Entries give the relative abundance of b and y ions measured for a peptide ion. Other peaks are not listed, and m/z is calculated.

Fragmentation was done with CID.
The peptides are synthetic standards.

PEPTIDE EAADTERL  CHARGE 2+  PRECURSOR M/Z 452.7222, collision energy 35
132.102 57 = y1+ / 201.087 57 = b2+ / 272.124 38 = b3+ / 288.203 471 = y2+ /
317.164 19 = y5++ / 352.682 302 = y6++ / 387.151 170 = b4+ / 388.201 57 = y7++ /
417.246 659 = y3+ / 488.199 19 = b5+ / 518.293 999 = y4+ / 633.320 415 = y5+ /
704.357 207 = y6+ / 773.342 19 = b7+

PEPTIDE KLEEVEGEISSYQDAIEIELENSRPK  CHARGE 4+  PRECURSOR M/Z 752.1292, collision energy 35
371.229 10 = b3+ / 443.245 10 = y11+++ / 457.727 60 = b8++ / 500.271 70 = b4+ /
505.267 10 = y13+++ / 514.269 170 = b9++ / 557.785 80 = b10++ / 599.340 60 = b5+ /
601.342 40 = y5+ / 602.307 60 = y15+++ / 607.822 10 = y10++ / 631.318 50 = y16+++ /
660.329 300 = y17+++ / 664.364 20 = y11++ / 682.833 30 = b12++ / 698.023 210 = y18+++ /
699.883 30 = y12++ / 728.383 60 = b6+ / 730.384 20 = y6+ / 741.038 20 = y19+++ /
757.396 20 = y13++ / 785.404 30 = b7+ / 804.375 10 = b14++ / 821.426 400 = y14++ /
879.096 10 = y23+++ / 896.436 10 = b16++ / 902.957 509 = y15++ / 914.447 400 = b8+ /
946.473 569 = y16++ / 953.801 20 = b25+++ / 972.511 90 = y8+ / 989.989 999 = y17++ /
1027.531 140 = b9+ / 1046.531 110 = y18++ / 1114.563 20 = b10+ / 1139.563 20 = y20++ /
1201.595 10 = b11+

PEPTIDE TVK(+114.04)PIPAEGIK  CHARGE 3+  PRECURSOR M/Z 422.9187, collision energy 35
201.123 130 = b2+ / 307.679 999 = y6++ / 317.218 10 = y3+ / 327.203 619 = b5++ /
375.729 80 = b6++ / 411.248 40 = b7++ / 412.747 60 = y8++ / 443.261 40 = b3+ /
446.261 30 = y4+ / 475.769 10 = b8++ / 517.298 70 = y5+ / 533.816 130 = y9++ /
540.314 10 = b4+ / 614.351 849 = y6+ / 653.398 330 = b5+

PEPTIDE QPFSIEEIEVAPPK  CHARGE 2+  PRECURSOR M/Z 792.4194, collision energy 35
244.166 53 = y2+ / 341.218 894 = y3+ / 412.255 210 = y4+ / 511.324 105 = y5+ /
640.366 210 = y6+ / 679.864 315 = y12++ / 753.451 158 = y7+ / 882.493 263 = y8+ /
1011.536 999 = y9+ / 1124.620 158 = y10+ / 1211.652 105 = y11+ / 1243.620 158 = b11+ /
1358.720 53 = y12+

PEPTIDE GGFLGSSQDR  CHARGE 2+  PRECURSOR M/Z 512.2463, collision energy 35
175.119 56 = y1+ / 262.119 295 = b3+ / 290.146 42 = y2+ / 375.203 338 = b4+ /
381.691 113 = y7++ / 418.204 70 = y3+ / 432.224 183 = b5+ / 455.225 155 = y8++ /
483.736 211 = y9++ / 505.237 197 = y4+ / 592.269 281 = y5+ / 606.288 42 = b7+ /
649.290 999 = y6+ / 734.347 28 = b8+ / 762.374 197 = y7+ / 849.374 56 = b9+ /
909.442 28 = y8+

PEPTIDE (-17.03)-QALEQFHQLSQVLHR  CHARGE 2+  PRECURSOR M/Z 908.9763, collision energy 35
296.160 60 = b3+ / 312.178 130 = y2+ / 425.262 380 = y3+ / 426.756 60 = y7++ /
490.785 60 = y8++ / 524.330 210 = y4+ / 539.769 20 = b9++ / 553.262 110 = b5+ /
559.315 220 = y9++ / 583.285 180 = b10++ / 632.849 110 = y10++ / 647.315 20 = b11++ /
652.389 210 = y5+ / 696.878 420 = y11++ / 700.330 320 = b6+ / 739.421 869 = y6+ /
753.391 20 = b13++ / 761.400 100 = y12++ / 817.942 60 = y13++ / 821.920 40 = b14++ /
837.389 380 = b7+ / 852.505 949 = y7+ / 853.460 310 = y14++ / 965.448 569 = b8+ /
980.564 999 = y8+ / 1078.532 370 = b9+ / 1117.623 999 = y9+ / 1165.564 90 = b10+ /
1264.691 310 = y10+ / 1293.622 120 = b11+ / 1392.750 290 = y11+ / 1505.775 220 = b13+ /
1642.834 170 = b14+

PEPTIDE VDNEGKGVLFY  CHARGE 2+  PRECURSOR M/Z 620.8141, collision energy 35
182.081 100 = y1+ / 215.103 30 = b2+ / 329.146 659 = b3+ / 442.234 190 = y3+ /
456.743 40 = b9++ / 458.188 140 = b4+ / 513.766 100 = y9++ / 515.210 40 = b5+ /
530.277 440 = b10++ / 541.302 10 = y4+ / 571.280 10 = y10++ / 598.324 80 = y5+ /
643.305 100 = b6+ / 700.326 20 = b7+ / 726.419 20 = y6+ / 783.440 290 = y7+ /
799.394 430 = b8+ / 912.479 999 = b9+ / 1026.526 100 = y9+ / 1059.547 509 = b10+ /
1141.552 20 = y10+

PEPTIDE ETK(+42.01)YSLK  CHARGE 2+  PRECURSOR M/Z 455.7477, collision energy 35
147.113 210 = y1+ / 231.098 40 = b2+ / 260.197 130 = y2+ / 340.703 160 = y5++ /
347.229 999 = y3+ / 382.695 659 = b6++ / 391.226 340 = y6++ / 401.203 40 = b3+ /
510.292 969 = y4+ / 564.266 20 = b4+ / 651.298 10 = b5+ / 680.398 140 = y5+ /
764.383 40 = b6+

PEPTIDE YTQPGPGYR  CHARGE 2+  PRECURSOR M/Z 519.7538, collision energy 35
175.119 30 = y1+ / 246.632 60 = y4++ / 265.118 60 = b2+ / 275.143 40 = y5++ /
387.698 150 = y7++ / 393.177 110 = b3+ / 438.222 20 = y8++ / 492.257 40 = y4+ /
547.251 10 = b5+ / 549.278 40 = y5+ / 646.331 999 = y6+ / 774.389 120 = y7+

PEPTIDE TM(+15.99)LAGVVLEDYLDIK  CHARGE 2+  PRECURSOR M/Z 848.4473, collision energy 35
249.090 40 = b2+ / 260.197 30 = y2+ / 362.174 100 = b3+ / 375.224 50 = y3+ /
433.212 140 = b4+ / 488.308 60 = y4+ / 490.233 40 = b5+ / 589.301 360 = b6+ /
651.371 130 = y5+ / 688.370 320 = b7+ / 724.406 40 = y13++ / 766.398 290 = y6+ /
797.923 40 = y14++ / 801.454 280 = b8+ / 895.441 440 = y7+ / 930.496 140 = b9+ /
1008.525 639 = y8+ / 1045.523 80 = b10+ / 1107.593 999 = y9+ / 1206.662 140 = y10+ /
1208.587 60 = b11+ / 1263.683 490 = y11+ / 1321.671 50 = b12+ / 1334.720 210 = y12+ /
1436.698 110 = b13+ / 1447.804 170 = y13+ / 1549.782 130 = b14+

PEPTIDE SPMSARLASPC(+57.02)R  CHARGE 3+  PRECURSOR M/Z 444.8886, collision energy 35
185.092 90 = b2+ / 216.605 30 = y3++ / 260.121 20 = y4++ / 315.655 20 = b6++ /
316.133 40 = b3+ / 335.150 10 = y2+ / 372.197 40 = b7++ / 403.165 30 = b4+ /
407.716 120 = b8++ / 430.232 40 = y7++ / 432.202 100 = y3+ / 465.751 150 = y8++ /
509.267 420 = y9++ / 519.234 130 = y4+ / 574.787 999 = y10++ / 579.773 10 = b11++ /
590.271 30 = y5+ / 623.313 70 = y11++ / 630.303 270 = b6+ / 703.356 10 = y6+ /
743.387 10 = b7+